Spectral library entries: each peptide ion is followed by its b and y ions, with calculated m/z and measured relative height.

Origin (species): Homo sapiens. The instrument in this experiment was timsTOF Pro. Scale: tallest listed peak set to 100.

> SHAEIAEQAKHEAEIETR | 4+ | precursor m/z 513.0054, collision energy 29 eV
(225.0982, 37) = b2 | (276.1666, 24) = y2 | (296.1353, 52) = b3 | (405.2092, 100) = y3 | (425.1779, 61) = b4
(469.2223, 25) = b9²⁺ | (492.7409, 28) = y8²⁺ | (518.2933, 84) = y4 | (538.2620, 18) = b5 | (556.7884, 27) = y9²⁺
(592.3069, 88) = y10²⁺ | (601.7993, 40) = b11²⁺ | (609.2991, 85) = b6 | (647.3359, 62) = y5 | (656.3362, 27) = y11²⁺
(666.3206, 27) = b12²⁺ | (718.3730, 75) = y6 | (720.8575, 62) = y12²⁺ | (738.3417, 19) = b7 | (756.3761, 57) = y13²⁺
(766.3604, 41) = b14²⁺ | (812.9181, 30) = y14²⁺ | (847.4156, 60) = y7 | (866.4003, 14) = b8 | (937.4374, 30) = b9
(984.4745, 57) = y8 | (1112.5695, 27) = y9

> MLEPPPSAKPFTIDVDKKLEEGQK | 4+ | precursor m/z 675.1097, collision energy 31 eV
(374.1744, 63) = b3 | (461.2354, 61) = y4 | (568.2800, 47) = b5 | (590.2780, 100) = y5 | (701.3828, 79) = y12²⁺
(812.4262, 83) = b15²⁺ | (831.4570, 34) = y7 | (959.5520, 63) = y8 | (1114.1021, 67) = y20²⁺

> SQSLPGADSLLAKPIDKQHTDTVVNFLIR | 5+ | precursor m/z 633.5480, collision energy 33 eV
(288.2030, 43) = y2 | (303.1299, 37) = b3 | (401.2871, 57) = y3 | (416.2140, 45) = b4 | (513.2667, 51) = b5
(548.3555, 100) = y4 | (570.2882, 22) = b6 | (641.3253, 11) = b7 | (657.8619, 35) = y11²⁺ | (662.3984, 92) = y5
(756.3522, 32) = b8 | (761.4669, 44) = y6 | (785.9387, 26) = y13²⁺ | (843.3843, 5) = b9 | (948.5205, 36) = y16²⁺
(961.5829, 23) = y8 | (1012.5680, 38) = y17²⁺ | (1044.5579, 41) = b20²⁺ | (1076.6099, 33) = y9 | (1177.6576, 18) = y10
(1442.7750, 13) = y12

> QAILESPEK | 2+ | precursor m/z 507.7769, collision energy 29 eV
(276.1554, 58) = y2 | (313.1870, 79) = b3 | (373.2082, 100) = y3 | (460.2402, 84) = y4 | (589.2828, 97) = y5
(702.3668, 99) = y6 | (739.3985, 63) = b7 | (815.4509, 20) = y7 | (868.4411, 66) = b8 | (886.4880, 28) = y8